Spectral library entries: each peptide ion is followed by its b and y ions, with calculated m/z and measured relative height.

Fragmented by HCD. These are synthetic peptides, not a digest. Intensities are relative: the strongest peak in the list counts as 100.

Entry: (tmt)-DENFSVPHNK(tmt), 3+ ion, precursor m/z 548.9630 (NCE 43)
'314.192' '53' "y3++"
'345.197' '20' "b1"
'362.719' '8' "y4++"
'376.276' '39' "y1"
'474.240' '23' "b2"
'490.319' '100' "y2"
'588.283' '76' "b3"
'627.378' '25' "y3"
'724.430' '26' "y4"
'735.351' '42' "b4"
'822.383' '43' "b5"
'921.452' '6' "b6"

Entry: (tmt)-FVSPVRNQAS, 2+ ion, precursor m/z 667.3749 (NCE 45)
'106.050' '7' "y1"
'177.087' '3' "y2"
'305.146' '1' "y3"
'377.239' '92' "b1"
'419.188' '2' "y4"
'458.284' '12' "b6++"
'476.307' '54' "b2"
'515.306' '4' "b7++"
'563.339' '100' "b3"
'575.290' '6' "y5"
'579.335' '5' "b8++"
'614.854' '1' "b9++"
'660.392' '3' "b4"
'674.358' '2' "y6"
'759.460' '18' "b5"
'771.411' '15' "y7"
'858.443' '13' "y8"
'957.511' '11' "y9"

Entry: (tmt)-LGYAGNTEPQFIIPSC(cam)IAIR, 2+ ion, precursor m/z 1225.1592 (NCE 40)
'175.119' '52' "y1"
'288.203' '7' "y2"
'343.254' '54' "b1"
'359.240' '12' "y3"
'400.276' '67' "b2"
'472.324' '9' "y4"
'563.339' '67' "b3"
'632.355' '8' "y5"
'634.376' '37' "b4"
'691.398' '22' "b5"
'719.387' '5' "y6"
'805.441' '49' "b6"
'816.440' '99' "y7"
'906.488' '23' "b7"
'929.524' '28' "y8"
'1035.531' '88' "b8"
'1042.608' '25' "y9"
'1189.676' '21' "y10"
'1260.642' '20' "b10"
'1317.735' '8' "y11"
'1407.711' '16' "b11"
'1414.787' '100' "y12"
'1520.795' '10' "b12"
'1543.830' '15' "y13"
'1633.879' '4' "b13"
'1644.878' '9' "y14"
'1758.921' '6' "y15"
'1815.942' '10' "y16"
'1886.979' '10' "y17"

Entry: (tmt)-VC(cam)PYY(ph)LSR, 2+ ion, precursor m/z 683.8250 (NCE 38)
'175.119' '97' "y1"
'262.151' '26' "y2"
'329.239' '100' "b1"
'375.235' '7' "y3"
'489.269' '90' "b2"
'618.265' '8' "y4"
'749.385' '63' "b4"
'781.328' '8' "y5"
'878.381' '74' "y6"
'992.415' '43' "b5"
'1038.411' '48' "y7"
'1105.499' '13' "b6"